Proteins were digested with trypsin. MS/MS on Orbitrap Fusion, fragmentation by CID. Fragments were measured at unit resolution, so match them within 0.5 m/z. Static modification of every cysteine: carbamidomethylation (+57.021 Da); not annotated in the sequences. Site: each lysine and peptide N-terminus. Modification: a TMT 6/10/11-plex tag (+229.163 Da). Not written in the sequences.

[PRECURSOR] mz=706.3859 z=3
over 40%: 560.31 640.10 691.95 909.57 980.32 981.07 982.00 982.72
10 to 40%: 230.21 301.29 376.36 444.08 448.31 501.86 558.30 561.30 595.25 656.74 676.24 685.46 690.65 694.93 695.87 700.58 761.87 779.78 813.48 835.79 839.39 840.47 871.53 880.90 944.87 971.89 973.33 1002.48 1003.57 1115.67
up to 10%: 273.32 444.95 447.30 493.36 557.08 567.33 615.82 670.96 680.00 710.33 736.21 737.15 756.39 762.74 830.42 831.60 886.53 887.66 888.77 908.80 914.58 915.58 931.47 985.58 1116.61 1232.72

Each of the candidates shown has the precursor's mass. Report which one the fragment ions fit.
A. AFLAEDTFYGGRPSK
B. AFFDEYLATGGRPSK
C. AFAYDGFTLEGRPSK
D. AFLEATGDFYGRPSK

Option: B; peptide: AFFDEYLATGGRPSK. How many b and y ions match? 11 for A, 19 for B, 9 for C and 11 for D.

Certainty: confident
Annotated peaks:
273.32: a1
301.29: b1
376.36: y1
448.31: b2
501.86: y8²⁺ or b6²⁺
558.30: y9²⁺ or b7²⁺
560.31: y3
561.30: y3 13C
567.33: a3
595.25: b3
640.10: y10²⁺
700.58: precursor-H2O³⁺
710.33: b4
756.39: y5-NH3
761.87: y12²⁺
779.78: b12²⁺
813.48: y6-NH3
830.42: y6
835.79: y13²⁺
839.39: b5
840.47: b5 13C
871.53: b14²⁺
908.80: y14²⁺
914.58: y7-NH3
931.47: y7
985.58: y8-NH3
1002.48: b6 or y8
1115.67: y9
1116.61: y9 13C